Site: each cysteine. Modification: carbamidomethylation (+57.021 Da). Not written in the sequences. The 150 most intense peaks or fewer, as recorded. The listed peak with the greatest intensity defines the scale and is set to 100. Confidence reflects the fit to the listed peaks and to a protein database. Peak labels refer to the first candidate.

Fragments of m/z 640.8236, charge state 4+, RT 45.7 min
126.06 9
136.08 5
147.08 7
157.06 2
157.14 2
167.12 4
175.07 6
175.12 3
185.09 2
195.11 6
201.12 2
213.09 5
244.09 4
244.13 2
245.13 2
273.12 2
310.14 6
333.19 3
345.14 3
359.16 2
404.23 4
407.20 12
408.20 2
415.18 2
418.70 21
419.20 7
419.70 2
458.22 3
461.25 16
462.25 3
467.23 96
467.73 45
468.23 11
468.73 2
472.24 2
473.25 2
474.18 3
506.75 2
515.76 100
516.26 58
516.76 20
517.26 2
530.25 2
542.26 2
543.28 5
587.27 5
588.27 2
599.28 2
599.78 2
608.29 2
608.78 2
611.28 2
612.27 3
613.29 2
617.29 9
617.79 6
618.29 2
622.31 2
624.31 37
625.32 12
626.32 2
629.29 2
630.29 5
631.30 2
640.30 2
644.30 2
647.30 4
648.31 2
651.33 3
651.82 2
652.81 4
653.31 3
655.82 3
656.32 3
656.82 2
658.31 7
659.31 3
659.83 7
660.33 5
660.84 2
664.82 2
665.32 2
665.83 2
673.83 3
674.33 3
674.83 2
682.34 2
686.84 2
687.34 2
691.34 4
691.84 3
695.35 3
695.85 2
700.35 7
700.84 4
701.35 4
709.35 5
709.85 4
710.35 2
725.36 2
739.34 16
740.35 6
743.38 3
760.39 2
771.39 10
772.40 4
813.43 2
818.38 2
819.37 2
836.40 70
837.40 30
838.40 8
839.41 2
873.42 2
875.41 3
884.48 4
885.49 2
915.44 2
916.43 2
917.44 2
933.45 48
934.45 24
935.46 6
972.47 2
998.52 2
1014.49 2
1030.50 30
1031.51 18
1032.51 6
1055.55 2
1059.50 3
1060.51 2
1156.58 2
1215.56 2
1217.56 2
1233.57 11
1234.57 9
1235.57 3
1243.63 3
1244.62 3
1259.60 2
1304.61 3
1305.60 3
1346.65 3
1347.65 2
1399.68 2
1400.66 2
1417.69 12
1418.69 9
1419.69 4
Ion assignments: 515.76 (y10²⁺), 467.23 (y9²⁺), 836.40 (y8), 516.26 (y10²⁺ isotope), 933.45 (y9), 467.73 (y9²⁺ isotope), 624.31 (y6), 1030.50 (y10), 837.40 (y8 isotope), 934.45 (y9 isotope), 418.70 (y8²⁺), 516.76 (y10²⁺ 2nd isotope), 1031.51 (y10 isotope), 739.34 (y7), 461.25 (y5), 407.20 (int. PPPD), 1417.69 (b14), 625.32 (y6 isotope), 468.23 (y9²⁺ 2nd isotope), 1233.57 (b12), 617.29 (b12²⁺), 1418.69 (b14 isotope), 1234.57 (b12 isotope), 838.40 (y8 2nd isotope), 419.20 (y8²⁺ isotope), 147.08 (a2), 195.11 (int. PP), 310.14 (int. PPD), 740.35 (y7 isotope), 935.46 (y9 2nd isotope), 175.07 (b2), 1032.51 (y10 2nd isotope), 617.79 (b12²⁺ isotope), 136.08 (imm(Y)), 213.09 (int. PD), 709.35 (b14²⁺), 167.12 (int. PP-CO), 404.23 (y4), 647.30 (b7), 709.85 (b14²⁺ isotope), 1419.69 (b14 2nd isotope), 244.09 (b3-H2O), 462.25 (y5 isotope), 175.12 (y1), 673.83 (b13²⁺), 674.33 (b13²⁺ isotope), 875.41 (b9), 458.22 (y9-H2O²⁺), 333.19 (y3), 1235.57 (b12 2nd isotope), 1346.65 (b13), 345.14 (b4-H2O), 608.29 (b12-H2O²⁺), 664.82 (b13-H2O²⁺), 760.39 (b8), 665.32 (b13-H2O²⁺ isotope), 419.70 (y8²⁺ 2nd isotope), 408.20 (int. PPPD isotope), 1215.56 (b12-H2O), 916.43 (y9-NH3), 710.35 (b14²⁺ 2nd isotope), 468.73 (y9²⁺ 3rd isotope), 626.32 (y6 2nd isotope), 915.44 (y9-H2O), 1399.68 (b14-H2O), 157.06 (b2-H2O), 517.26 (y10²⁺ 3rd isotope), 839.41 (y8 3rd isotope), 506.75 (y10-H2O²⁺), 818.38 (y8-H2O), 273.12 (int. TGN), 608.78 (b12-H2O²⁺ isotope), 1347.65 (b13 isotope), 665.83 (b13-H2O²⁺ 2nd isotope), 917.44 (y9-NH3 isotope), 629.29 (b7-H2O), 415.18 (int. DDLA), 245.13 (y2-NH3), 648.31 (b7 isotope), 618.29 (b12²⁺ 2nd isotope), 359.16 (int. DKD), 472.24 (int. LDKD), 244.13 (int. DK), 1400.66 (b14-NH3), 674.83 (b13²⁺ 2nd isotope), 819.37 (y8-NH3), 185.09 (int. PD-CO)
Match: SSSTGNLLDKDDLAIPPPDYGAASR
Estimated confidence: 99%
Mods: none
Formula: C109H174N30O41
Error: +7.8 ppm
Bonds covered: 16 of 24
From protein: BAR/IMD domain-containing adapter protein 2 (BAIAP2, Q9UQB8)
Location: 452-476
Taxon: Homo sapiens
Observed mass: 2559.265 Da
Order not shown by the fragments: S3-L7, K10-D12, A23-S24

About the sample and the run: The material is from Homo sapiens. Proteins were subjected to digestion with trypsin. Fragmentation used: HCD.